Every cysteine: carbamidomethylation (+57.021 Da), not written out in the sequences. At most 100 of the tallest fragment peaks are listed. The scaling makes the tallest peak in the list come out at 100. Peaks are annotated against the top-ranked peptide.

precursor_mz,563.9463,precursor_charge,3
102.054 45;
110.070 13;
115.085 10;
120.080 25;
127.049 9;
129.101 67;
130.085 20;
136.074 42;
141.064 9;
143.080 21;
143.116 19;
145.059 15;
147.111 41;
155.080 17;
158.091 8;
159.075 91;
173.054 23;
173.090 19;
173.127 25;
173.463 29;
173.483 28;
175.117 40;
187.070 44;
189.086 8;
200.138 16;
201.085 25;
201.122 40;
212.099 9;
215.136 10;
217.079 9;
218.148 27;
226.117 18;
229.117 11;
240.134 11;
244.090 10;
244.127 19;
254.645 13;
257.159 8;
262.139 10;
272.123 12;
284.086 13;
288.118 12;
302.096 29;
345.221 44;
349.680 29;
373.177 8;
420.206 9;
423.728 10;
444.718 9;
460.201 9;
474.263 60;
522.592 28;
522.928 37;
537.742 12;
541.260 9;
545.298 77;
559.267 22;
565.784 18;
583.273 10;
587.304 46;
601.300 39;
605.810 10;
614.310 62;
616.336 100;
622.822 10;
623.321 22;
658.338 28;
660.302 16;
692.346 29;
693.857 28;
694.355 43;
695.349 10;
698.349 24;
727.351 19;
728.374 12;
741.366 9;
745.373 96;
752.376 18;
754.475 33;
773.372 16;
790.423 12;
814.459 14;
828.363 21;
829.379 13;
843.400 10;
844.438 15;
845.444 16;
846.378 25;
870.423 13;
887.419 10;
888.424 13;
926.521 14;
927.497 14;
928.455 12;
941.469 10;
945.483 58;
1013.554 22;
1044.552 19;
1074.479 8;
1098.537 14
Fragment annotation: 616.336 -> y6, 745.373 -> y7, 159.075 -> a2, 545.298 -> y5, 474.263 -> y4, 945.483 -> y9, 102.054 -> Imm-E, 345.221 -> y3, 187.070 -> b2, 175.117 -> y1, 846.378 -> b8, 828.363 -> b8-H2O, 1044.552 -> y10, 752.376 -> y14++, 845.444 -> y8 M+1, 844.438 -> y8, 927.497 -> y9-H2O, 272.123 -> int EAA, 288.118 -> b3, 928.455 -> y9-NH3, 537.742 -> b10++, 460.201 -> int TDDK, 1074.479 -> b10, 158.091 -> y1-NH3, 257.159 -> y2-NH3, 373.177 -> b7++
Matches:
#1 DATDDKVTVEAAEAVR, 0.99
Modifications: none | Chemical formula: C69H116N20O29 | Precursor mass error: -2.7 ppm | Explained intensity: 37% | Backbone bonds with an ion: 11 of 15 | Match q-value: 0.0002 | Residues whose order the peaks leave open: D1-A2, D4-K6, A14-V15

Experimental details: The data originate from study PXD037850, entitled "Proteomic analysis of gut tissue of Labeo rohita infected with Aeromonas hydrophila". This sample is of Labeo rohita origin. Experimental condition: material: intestine tissue; treatment: vehicle (PBS injection); time: 48 hours post infection. Enzyme: trypsin. Measured on Orbitrap Fusion (HCD).